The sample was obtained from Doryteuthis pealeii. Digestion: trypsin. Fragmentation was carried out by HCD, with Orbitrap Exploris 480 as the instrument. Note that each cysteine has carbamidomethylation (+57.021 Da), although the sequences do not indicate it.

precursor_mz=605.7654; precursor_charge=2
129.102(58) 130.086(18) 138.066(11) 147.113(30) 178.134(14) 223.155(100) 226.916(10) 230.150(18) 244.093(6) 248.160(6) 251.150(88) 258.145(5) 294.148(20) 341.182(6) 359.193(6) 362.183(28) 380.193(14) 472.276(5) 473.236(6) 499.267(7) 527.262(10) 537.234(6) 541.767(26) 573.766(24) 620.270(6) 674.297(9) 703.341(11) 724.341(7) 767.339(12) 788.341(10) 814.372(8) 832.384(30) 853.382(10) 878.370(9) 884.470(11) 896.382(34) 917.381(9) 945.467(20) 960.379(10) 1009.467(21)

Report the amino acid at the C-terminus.
Lysine (K)

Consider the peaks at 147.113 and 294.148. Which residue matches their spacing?
Observed 147.035, residue mass 147.035, matched to methionine (M) with oxidation.

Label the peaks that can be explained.
147.113 y1 +K; 294.148 y2 +M[+15.9949]; 537.234 y4 +NE; 960.379 y7 +EFM[+15.9949]; 251.150 b2 +HL; 380.193 b3 +E; 527.262 b4 +F; 674.297 b5 +M[+15.9949]; 788.341 b6 +N; 917.381 b7 +E; 129.102 y1-H2O; 130.086 y1-NH3; 230.150 y2-CH4SO; 359.193 y3-CH4SO; 473.236 y4-CH4SO; 620.270 y5-CH4SO; 767.339 y6-CH4SO; 896.382 y7-CH4SO; 1009.467 y8-CH4SO; 362.183 b3-H2O; 724.341 b6-CH4SO; 853.382 b7-CH4SO; 223.155 a2; 499.267 a4; 573.766 precursor-CH4SO(2+); 244.093 internal NE

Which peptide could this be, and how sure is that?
{"HLEFM[+15.9949]NEM[+15.9949]K": 0.99}

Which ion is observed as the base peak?
Assignment for m/z 223.155: a2, i.e. the first 2 residues (HL), charge 1+, minus CO.